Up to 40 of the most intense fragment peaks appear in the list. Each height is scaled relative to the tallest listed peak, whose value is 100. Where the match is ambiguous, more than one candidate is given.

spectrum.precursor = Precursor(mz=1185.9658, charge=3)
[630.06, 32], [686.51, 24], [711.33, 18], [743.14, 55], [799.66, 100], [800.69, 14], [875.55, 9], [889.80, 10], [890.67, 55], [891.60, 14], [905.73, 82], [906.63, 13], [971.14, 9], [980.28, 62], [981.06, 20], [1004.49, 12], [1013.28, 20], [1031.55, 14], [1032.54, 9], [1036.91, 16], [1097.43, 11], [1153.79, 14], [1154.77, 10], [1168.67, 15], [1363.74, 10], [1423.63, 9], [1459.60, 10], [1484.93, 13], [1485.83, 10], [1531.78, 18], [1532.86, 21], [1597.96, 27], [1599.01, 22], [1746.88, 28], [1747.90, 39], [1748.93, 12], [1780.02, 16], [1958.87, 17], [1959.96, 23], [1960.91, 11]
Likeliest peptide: (tmtpro)-SFGDK(tmtpro)DLILPN(deam)GGTPAGTSSPASSSSLLNR
Posterior probability: 0.90
Mods: a TMTpro tag on the N-terminus, a TMTpro tag on K5 and deamidation on N11
Chemical formula: C141[13C]14H253N37[15N]4O53
Calculated monoisotopic mass: 3554.8714 Da
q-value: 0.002
From protein: Sorting nexin-30 (Snx30, A0A0G2JUF2)
Protein's organism: Rattus norvegicus
Residues whose order the peaks leave open: S1-D4, K5-D6, P10-N11, G12-T14, P15-A16, G17-S20, P21-R30
Explained peaks: 1031.55 is y10, 1363.74 is y14, 1531.78 is y16, 1746.88 is y19, 1958.87 is y21, 980.28 is y21(2+), 1036.91 is y22(2+), 1423.63 is y26(2+), 711.33 is b4, 630.06 is b6(2+), 686.51 is b7(2+), 1484.93 is b8, 743.14 is b8(2+), 1597.96 is b9, 799.66 is b9(2+), 905.73 is b11(2+), 1013.28 is b14(2+), 1097.43 is b16(2+), 971.14 is y21-H2O(2+), 1032.54 is y10 iso1, 1485.83 is b8 iso1, 1532.86 is y16 iso1, 1599.01 is b9 iso1, 1959.96 is y21 iso1

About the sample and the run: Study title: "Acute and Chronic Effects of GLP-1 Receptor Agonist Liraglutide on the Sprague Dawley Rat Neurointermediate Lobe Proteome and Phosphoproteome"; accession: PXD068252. The material is from Rattus norvegicus. Sample conditions: material: neurointermediate lobe of pituitary; strain: Sprague Dawley; fraction: 10. Digestion of the proteins employed trypsin. MS instrument: Orbitrap Fusion Lumos | fragmentation: CID. Low-resolution MS/MS; allow 0.5 m/z on fragment masses.